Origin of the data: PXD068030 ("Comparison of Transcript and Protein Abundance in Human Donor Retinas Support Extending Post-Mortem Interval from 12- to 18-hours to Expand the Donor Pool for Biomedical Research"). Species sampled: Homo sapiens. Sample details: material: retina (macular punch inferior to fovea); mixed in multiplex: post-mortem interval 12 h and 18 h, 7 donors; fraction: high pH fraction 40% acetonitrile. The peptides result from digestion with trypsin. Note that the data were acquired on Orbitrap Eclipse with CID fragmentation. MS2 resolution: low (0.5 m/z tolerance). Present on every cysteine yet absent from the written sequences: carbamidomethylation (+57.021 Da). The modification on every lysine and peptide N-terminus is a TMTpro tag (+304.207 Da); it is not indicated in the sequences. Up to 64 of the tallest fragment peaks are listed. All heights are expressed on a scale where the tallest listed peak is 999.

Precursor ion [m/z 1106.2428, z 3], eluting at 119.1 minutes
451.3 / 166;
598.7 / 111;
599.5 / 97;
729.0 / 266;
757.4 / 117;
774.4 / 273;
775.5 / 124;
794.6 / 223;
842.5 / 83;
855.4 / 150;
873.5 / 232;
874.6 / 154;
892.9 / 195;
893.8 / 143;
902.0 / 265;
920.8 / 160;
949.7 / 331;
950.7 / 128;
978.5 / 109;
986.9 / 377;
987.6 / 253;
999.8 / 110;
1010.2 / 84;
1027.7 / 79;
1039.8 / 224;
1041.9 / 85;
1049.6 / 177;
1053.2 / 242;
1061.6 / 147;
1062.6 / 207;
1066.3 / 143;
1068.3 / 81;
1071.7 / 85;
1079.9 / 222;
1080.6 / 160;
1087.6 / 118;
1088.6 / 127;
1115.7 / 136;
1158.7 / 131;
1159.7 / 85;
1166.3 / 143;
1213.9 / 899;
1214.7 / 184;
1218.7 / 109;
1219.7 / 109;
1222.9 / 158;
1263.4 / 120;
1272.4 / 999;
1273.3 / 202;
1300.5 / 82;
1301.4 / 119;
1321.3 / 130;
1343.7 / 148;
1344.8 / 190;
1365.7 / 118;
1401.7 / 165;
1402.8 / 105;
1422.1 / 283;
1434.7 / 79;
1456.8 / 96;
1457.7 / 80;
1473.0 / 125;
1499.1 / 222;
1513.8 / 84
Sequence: TATAAEEFAFLMQSLGWATLVGEITAGNL 0.90
PTMs: only the fixed ones
Molecular formula: C144[13C]7H235N33[15N]2O46S
Calculated monoisotopic mass: 3315.7022 Da
Precursor mass error: +1.3 ppm
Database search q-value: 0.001
Observed mass: 3315.707 Da
Cleavage: one end was not made by the enzyme
Order not shown by the fragments: T1-E7, F8-F10, M12-S14, G22-E23, I24-L29
What each peak is:
y8: 774.4
y9: 873.5
y11: 1087.6
y12: 1158.7
y13: 1344.8
y14: 1401.7
b7: 978.5
b10: 1343.7
b11: 1456.8
b14++: 902.0
b16++: 986.9
b18++: 1115.7
b19++: 1166.3
b20++: 1222.9
b21++: 1272.4
b23++: 1365.7
y8-NH3: 757.4
y9-H2O: 855.4
b15-H2O++: 949.7
b20-H2O++: 1213.9
y8 isotope: 775.5
y9 isotope: 874.6
y12 isotope: 1159.7
y14 isotope: 1402.8
b11 isotope: 1457.7